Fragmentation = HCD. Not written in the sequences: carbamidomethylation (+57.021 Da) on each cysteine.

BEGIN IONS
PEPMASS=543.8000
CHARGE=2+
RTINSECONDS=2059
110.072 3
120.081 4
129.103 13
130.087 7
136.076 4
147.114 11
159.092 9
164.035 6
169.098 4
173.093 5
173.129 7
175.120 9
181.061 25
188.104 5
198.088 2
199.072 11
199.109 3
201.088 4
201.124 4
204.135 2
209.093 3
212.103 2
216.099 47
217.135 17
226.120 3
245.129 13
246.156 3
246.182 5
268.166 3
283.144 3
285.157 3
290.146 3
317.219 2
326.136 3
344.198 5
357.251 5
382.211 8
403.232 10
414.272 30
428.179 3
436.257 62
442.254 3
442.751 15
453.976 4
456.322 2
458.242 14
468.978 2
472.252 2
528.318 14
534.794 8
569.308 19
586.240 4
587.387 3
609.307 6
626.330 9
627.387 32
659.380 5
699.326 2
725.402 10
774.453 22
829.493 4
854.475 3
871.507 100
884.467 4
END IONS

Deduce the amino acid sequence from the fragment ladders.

Converting the precursor at m/z 543.8000 (2+) to neutral mass gives 1085.585 Da.

y ladder as read from the C-terminus, with water plus a proton (19.018) as the base:
y1 147.114: +128.096 = K
y2 246.182: +99.068 = V
y3 317.219: +71.037 = A
y4 414.272: +97.053 = P
y5 528.318: +114.046 = N
y6 627.387: +99.069 = V
y7 774.453: +147.066 = F
y8 871.507: +97.054 = P
The whole peptide (MH+) lies 215.09 above the last y ion, matching possibly N + T, or Q + S

These singly charged ions give only part of the sequence: [215.09]PFVNPAVK.

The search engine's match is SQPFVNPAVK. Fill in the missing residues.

SQ accounts for the 215.09 gap (calc. 215.091).
Total: 1085.587 Da calculated, 1085.585 Da from the precursor.

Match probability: 90%
Identified fragments:
imm. F 120.081
y1-H2O 129.103
y1-NH3 130.087
y1 147.114
internal PA 169.098
a2 188.104
b2-H2O 198.088
b2-NH3 199.072
internal NP 212.103
b2 216.099
internal PF-CO 217.135
internal QP 226.120
internal PF 245.129
y2 246.182
internal PAV 268.166
a3 285.157
y3 317.219
internal PFV 344.198
internal VNPA 382.211
y4 414.272
y8(2+) 436.257
internal PFVN 458.242
y5 528.318
parent-H2O(2+) 534.794
internal PFVNPA 626.330
y6 627.387
y7 774.453
y8-NH3 854.475
y8 871.507